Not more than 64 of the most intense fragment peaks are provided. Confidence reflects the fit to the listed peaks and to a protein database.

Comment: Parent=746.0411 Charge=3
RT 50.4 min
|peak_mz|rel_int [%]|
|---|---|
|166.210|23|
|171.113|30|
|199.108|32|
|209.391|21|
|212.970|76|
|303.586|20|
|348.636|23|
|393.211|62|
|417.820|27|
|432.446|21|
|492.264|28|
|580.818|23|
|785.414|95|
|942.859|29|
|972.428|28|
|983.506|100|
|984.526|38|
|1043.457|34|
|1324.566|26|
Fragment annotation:
- y7, 785.414
- y7^2+, 393.211
- y9 +PT, 983.506
- y9^2+, 492.264
- b2 +VA, 171.113
- b10, 972.428
- b11 +A, 1043.457
- internal-PT, 199.108
Ranking: {"VASDSQDPTAAPLPTPSVPETR": "60%"}
Neutral mass: 2235.101 Da

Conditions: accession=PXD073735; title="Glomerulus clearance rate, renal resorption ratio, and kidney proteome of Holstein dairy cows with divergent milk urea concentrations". Material from Bos taurus was analysed. Recorded for this sample: strain: German Holstein; material: kidney cortex and medulla; medium: total mixed ration, 15% crude protein. Digestion was done with trypsin. Tandem mass spectra were obtained on Q Exactive HF.